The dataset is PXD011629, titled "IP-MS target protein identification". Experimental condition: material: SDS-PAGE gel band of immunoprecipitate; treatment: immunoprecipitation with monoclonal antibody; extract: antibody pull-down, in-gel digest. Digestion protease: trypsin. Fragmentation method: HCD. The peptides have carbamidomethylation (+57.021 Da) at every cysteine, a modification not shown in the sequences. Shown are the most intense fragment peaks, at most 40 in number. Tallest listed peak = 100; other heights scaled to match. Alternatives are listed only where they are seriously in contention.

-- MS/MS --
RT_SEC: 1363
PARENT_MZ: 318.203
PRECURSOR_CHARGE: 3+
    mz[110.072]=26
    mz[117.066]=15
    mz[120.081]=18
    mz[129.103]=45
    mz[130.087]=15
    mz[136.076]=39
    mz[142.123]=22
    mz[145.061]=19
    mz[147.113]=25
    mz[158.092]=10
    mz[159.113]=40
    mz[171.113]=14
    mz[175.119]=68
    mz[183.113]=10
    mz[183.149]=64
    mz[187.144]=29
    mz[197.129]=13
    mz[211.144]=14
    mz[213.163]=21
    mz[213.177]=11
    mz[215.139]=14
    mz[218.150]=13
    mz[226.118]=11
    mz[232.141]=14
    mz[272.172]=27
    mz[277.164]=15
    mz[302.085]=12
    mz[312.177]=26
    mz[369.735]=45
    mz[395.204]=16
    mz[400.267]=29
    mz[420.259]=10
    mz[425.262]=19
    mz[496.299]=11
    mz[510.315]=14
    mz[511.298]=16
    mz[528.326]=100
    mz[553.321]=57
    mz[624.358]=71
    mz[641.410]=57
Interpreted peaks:
528.326	y4
175.119	y1
641.410	y5
369.735	y6²⁺
187.144	a2
400.267	y3
272.172	y2
511.298	y4-NH3
510.315	y4-H2O
215.139	b2
197.129	b2-H2O
158.092	y1-NH3
420.259	y7²⁺
Likeliest peptide: ITPIQKPR
Reliability: secure, 99%
Mods: none; Formula: C43H77N13O11; Share of listed intensity explained: 39%; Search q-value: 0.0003; Measured neutral mass: 951.587 Da; Stretches of unproven order: none